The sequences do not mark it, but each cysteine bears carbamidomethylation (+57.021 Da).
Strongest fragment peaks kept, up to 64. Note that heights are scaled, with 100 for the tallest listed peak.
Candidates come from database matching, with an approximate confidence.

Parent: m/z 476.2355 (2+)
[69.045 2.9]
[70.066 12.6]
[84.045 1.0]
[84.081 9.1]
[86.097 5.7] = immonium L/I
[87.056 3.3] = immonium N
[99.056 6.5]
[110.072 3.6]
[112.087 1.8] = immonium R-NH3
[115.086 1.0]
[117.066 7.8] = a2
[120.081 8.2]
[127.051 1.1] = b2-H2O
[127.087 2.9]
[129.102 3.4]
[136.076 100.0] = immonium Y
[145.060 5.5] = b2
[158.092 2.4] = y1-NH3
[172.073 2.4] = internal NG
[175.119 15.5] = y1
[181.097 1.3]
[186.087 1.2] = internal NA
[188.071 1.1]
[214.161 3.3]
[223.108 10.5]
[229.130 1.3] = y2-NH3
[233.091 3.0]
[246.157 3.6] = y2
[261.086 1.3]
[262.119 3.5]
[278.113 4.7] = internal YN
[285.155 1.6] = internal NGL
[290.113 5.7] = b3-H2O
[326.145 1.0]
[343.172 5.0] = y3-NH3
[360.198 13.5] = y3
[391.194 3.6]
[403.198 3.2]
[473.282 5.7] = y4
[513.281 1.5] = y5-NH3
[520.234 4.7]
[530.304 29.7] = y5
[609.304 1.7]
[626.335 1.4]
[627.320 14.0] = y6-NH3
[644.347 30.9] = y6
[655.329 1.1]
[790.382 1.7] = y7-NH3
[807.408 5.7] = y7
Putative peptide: GSYNGLNAR, probability 99%
Modified residues: none | Theoretical neutral mass: 950.4570 Da | Intensity explained: 75% | Backbone bonds with an ion: 7 of 8 | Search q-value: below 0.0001 | Observed mass: 950.456 Da | Stretches of unproven order: G1-S2

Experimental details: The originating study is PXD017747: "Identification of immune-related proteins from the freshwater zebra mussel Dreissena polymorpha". Sample source (organism): Dreissena polymorpha. Proteins were proteolysed with trypsin. Spectrometer: Q Exactive HF.